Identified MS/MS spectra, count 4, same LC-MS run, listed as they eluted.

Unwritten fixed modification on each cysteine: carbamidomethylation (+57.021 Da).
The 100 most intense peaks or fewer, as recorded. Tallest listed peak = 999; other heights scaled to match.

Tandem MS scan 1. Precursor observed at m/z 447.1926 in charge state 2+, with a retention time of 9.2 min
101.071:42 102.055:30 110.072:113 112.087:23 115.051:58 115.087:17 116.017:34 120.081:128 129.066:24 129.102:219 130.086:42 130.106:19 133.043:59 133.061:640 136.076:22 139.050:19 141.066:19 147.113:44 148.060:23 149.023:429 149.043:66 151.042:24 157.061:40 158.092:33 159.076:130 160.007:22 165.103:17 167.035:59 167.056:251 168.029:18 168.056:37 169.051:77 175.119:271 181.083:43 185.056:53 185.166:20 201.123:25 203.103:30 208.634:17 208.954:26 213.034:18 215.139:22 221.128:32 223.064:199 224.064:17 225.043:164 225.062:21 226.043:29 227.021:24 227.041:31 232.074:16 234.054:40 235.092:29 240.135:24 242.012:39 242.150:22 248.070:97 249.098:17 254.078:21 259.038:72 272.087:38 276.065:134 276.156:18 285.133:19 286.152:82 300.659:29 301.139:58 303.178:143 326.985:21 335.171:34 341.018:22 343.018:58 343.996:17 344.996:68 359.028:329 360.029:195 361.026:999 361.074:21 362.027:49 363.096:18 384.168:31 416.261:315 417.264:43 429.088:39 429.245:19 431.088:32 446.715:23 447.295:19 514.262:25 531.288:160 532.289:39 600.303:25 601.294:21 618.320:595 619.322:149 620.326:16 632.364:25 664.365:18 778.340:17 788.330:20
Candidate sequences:
- DCSDIQR (99%)
Fragment assignments:
mz,ion
101.071,imm(Q)
112.087,imm(R-17)
133.043,imm(C(cam))
158.092,y1-17
175.119,y1
248.070,a2
276.065,b2
286.152,y2-17
300.659,y5-18^2+
303.178,y2
363.096,b3
416.261,y3
417.264,y3 isotope
514.262,y4-17
531.288,y4
532.289,y4 isotope
601.294,y5-17
618.320,y5
619.322,y5 isotope
620.326,y5 2nd isotope

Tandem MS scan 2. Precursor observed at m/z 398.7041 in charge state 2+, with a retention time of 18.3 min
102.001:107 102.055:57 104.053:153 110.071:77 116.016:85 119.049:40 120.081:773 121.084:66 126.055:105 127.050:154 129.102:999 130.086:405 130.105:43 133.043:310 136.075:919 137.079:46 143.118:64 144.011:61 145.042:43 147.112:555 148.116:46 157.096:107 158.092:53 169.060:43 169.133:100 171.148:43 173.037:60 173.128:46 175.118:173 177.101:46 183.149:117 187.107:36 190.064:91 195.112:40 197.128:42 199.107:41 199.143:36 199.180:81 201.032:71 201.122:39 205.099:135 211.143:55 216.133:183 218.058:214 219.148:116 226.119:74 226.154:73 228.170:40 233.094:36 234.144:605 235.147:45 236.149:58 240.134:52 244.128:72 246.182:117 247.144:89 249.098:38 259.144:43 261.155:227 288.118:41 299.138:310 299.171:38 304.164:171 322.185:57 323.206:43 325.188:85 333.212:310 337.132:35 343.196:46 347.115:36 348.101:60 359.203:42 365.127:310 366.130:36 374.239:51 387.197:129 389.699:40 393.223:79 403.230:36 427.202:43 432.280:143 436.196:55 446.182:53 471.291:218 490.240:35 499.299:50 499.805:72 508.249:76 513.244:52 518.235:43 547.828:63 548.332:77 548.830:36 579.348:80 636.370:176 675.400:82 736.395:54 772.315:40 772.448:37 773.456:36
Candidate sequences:
- CGFVVSK (99%)
Fragment assignments:
mz,ion
120.081,imm(F)
121.084,imm(F) isotope
129.102,y1-18
130.086,y1-17
130.105,y1-18 isotope
133.043,a1
147.112,y1
148.116,y1 isotope
190.064,a2
216.133,y2-18
218.058,b2
234.144,y2
235.147,y2 isotope
304.164,int(GFV)
333.212,y3
337.132,a3
347.115,b3-18
365.127,b3
366.130,b3 isotope
389.699,precursor-18^2+
403.230,int(GFVV)
432.280,y4
446.182,b4-18
579.348,y5
636.370,y6

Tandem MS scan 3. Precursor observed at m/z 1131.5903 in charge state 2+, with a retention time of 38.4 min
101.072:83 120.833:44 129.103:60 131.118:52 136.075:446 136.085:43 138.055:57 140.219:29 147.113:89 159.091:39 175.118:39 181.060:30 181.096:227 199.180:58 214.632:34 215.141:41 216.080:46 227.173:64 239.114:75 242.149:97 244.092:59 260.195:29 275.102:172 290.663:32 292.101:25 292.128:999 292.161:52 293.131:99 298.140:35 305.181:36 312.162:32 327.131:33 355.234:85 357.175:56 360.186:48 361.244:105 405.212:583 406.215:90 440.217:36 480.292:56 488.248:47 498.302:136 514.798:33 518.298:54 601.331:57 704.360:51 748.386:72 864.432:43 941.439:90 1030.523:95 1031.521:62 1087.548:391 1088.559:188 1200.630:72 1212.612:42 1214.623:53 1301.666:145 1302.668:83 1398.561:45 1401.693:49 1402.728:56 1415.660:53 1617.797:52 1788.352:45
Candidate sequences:
- YQLLQDTVTLGPANSYHTLK (99%)
Fragment assignments:
mz,ion
101.072,imm(Q)
129.103,y1-18
136.075,imm(Y)
147.113,y1
199.180,int(LL-28)
215.141,int(TL)
227.173,int(LL)
239.114,int(HT)
242.149,int(QL)
244.092,int(QD)
260.195,y2
275.102,b2-17
292.128,b2
293.131,b2 isotope
355.234,int(QLL)
357.175,int(LQD)
361.244,y3
405.212,b3
406.215,b3 isotope
480.292,y4-18
498.302,y4
518.298,b4
748.386,y6
864.432,y16-17^2+
1030.523,y9
1031.521,y9 isotope
1087.548,y10
1088.559,y10 isotope
1200.630,y11
1214.623,b11-18
1301.666,y12
1302.668,y12 isotope

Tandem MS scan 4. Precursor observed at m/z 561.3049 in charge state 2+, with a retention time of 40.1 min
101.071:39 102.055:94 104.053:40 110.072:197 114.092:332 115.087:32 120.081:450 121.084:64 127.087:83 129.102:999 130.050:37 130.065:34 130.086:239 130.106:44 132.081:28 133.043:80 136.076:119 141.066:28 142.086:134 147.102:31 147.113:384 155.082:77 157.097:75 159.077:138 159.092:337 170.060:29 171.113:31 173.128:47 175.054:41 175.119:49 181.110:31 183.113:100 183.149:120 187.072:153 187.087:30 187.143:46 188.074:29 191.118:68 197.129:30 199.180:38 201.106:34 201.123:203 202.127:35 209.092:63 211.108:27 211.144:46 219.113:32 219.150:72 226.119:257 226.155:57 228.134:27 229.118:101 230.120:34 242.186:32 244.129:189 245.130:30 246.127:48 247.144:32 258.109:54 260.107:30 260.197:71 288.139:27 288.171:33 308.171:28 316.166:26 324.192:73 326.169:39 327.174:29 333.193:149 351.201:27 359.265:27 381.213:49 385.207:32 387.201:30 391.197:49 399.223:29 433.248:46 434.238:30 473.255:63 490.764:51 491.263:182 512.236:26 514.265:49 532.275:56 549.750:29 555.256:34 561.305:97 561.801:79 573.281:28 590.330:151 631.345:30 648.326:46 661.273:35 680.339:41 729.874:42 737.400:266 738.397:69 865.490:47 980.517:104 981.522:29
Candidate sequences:
- [+42.0106]-VDKFVGTWK (99%)
Fragment assignments:
mz,ion
114.092,a1
120.081,imm(F)
121.084,imm(F) isotope
129.102,y1-18
130.086,y1-17
142.086,b1
147.113,y1
159.092,imm(W)
229.118,a2
230.120,a2 isotope
316.166,y2-17
333.193,y2
385.207,b3
391.197,int(DKF)
433.248,y7^2+
434.238,y3
473.255,y4-18
490.764,y8^2+
491.263,y4
514.265,b4-18
532.275,b4
561.305,precursor^2+
590.330,y5
631.345,b5
737.400,y6
738.397,y6 isotope
865.490,y7
980.517,y8
981.522,y8 isotope

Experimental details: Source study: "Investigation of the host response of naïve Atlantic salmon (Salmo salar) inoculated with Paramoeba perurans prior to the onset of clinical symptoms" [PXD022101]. The sample was prepared from Salmo salar. Recorded for this sample: material: blood serum. Digestion enzyme: trypsin. Peptides were fragmented with HCD and the spectra were recorded on Q Exactive.